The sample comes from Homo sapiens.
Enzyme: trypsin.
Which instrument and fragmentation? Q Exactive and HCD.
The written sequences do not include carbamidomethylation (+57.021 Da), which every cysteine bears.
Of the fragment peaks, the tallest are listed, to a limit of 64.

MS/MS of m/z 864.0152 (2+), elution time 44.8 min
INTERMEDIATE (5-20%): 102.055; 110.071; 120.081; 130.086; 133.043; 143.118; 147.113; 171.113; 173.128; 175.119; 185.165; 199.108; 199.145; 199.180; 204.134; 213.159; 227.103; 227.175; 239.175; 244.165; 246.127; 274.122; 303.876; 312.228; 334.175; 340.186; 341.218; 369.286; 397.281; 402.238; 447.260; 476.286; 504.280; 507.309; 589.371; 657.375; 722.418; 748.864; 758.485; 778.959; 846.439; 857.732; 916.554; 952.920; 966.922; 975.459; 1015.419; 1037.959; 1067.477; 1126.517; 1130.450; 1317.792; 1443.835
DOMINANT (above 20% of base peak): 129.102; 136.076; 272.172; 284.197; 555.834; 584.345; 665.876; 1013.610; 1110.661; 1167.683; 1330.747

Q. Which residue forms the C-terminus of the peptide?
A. Arginine, i.e. R.

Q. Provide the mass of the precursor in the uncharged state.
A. By the relation M = (m/z − 1.00728) × 2, M is 1726.016 Da.

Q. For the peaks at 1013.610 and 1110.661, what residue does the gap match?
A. Gap: 97.051 | Match: proline (P) | Residue mass: 97.053

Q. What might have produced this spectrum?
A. GILLYGPPGTGKTLIAR [99%]

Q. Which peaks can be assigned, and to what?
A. immonium Y (136.076) | a2+ (143.118) | b2+ (171.113) | y1+ (175.119) | int(IL-CO) (199.180) | int(IL) (227.175) | b3+ (284.197) | int(LYG) (334.175) | a4+ (369.286) | b4+ (397.281) | int(LLYG) (447.260) | y10++ (507.309) | y11++ (555.834) | y12++ (584.345) | y13++ (665.876) | y14++ (722.418) | y7+ (758.485) | y15++ (778.959) | y9+ (916.554) | y10+ (1013.610) | y11+ (1110.661) | y12+ (1167.683) | y13+ (1330.747) | y14+ (1443.835)

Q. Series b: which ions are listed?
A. b2, b3 and b4.